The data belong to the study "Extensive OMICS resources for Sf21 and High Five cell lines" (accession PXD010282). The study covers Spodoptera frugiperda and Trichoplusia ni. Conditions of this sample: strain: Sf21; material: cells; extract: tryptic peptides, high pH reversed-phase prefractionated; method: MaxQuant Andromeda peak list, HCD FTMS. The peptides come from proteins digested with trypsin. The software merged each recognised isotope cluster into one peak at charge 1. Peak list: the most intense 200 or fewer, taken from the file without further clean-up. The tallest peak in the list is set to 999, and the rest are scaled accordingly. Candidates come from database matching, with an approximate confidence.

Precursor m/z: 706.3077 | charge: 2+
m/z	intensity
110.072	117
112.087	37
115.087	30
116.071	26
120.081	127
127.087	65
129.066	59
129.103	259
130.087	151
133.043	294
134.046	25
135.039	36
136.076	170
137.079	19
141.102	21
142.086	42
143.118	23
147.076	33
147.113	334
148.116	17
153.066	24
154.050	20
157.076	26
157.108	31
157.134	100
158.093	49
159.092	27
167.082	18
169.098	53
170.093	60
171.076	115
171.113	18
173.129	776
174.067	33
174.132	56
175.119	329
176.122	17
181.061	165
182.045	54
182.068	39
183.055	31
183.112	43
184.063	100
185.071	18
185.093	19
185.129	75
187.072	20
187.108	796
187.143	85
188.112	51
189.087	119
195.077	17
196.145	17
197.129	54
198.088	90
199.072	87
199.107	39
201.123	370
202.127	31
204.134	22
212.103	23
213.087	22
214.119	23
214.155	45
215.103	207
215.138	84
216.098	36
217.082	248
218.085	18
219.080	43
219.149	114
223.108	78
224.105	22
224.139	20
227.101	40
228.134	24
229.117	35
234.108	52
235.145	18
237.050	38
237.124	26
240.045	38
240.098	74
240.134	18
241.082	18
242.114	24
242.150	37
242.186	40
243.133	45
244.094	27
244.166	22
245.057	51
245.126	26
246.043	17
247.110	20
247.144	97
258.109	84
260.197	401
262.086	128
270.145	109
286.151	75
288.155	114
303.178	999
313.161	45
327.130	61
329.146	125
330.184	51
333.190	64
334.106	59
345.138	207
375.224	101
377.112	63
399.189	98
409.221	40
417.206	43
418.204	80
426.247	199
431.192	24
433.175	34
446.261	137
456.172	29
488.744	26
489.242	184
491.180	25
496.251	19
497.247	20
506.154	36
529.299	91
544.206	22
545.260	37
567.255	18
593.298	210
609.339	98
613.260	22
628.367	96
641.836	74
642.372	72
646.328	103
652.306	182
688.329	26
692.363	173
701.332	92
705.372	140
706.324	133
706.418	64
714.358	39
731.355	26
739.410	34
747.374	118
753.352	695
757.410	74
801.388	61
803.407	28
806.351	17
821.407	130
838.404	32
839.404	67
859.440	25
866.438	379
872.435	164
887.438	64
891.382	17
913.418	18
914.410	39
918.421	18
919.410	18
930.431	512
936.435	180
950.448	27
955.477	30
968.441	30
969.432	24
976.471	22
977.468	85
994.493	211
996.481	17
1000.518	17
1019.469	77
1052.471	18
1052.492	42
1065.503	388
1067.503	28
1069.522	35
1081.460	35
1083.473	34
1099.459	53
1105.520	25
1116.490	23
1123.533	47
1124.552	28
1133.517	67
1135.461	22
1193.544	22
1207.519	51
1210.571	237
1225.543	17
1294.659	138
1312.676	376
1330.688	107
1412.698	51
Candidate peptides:
* DVNM[Oxidation]DEVM[Oxidation]ADLK | 99%
Monoisotopic mass: 1410.6007 Da
Mass error: +0.1 ppm
Explained intensity: 22%
Backbone bonds with an ion: 10 of 11
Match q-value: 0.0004
Observed mass: 1410.601 Da
Residues the ladder does not order: D1-V2
Interpreted peaks: 187.108 (a2+), 260.197 (y2+), 147.113 (y1+), 129.103 (y1-H2O+), 593.298 (y5+), 215.103 (b2+), 936.435 (y8+), 692.363 (y6+), 872.435 (y8-CH4SO+), 130.087 (y1-NH3+), 446.261 (y4+), 821.407 (y7+), 329.146 (b3+), 375.224 (y3+), 628.367 (y6-CH4SO+), 529.299 (y5-CH4SO+), 1019.469 (y9-CH4SO+), 757.410 (y7-CH4SO+), 1133.517 (y10-CH4SO+), 188.112 (a2+ M+1), 242.186 (y2-H2O+), 1083.473 (y9+), 919.410 (y8-NH3+), 918.421 (y8-H2O+), 148.116 (y1+ M+1)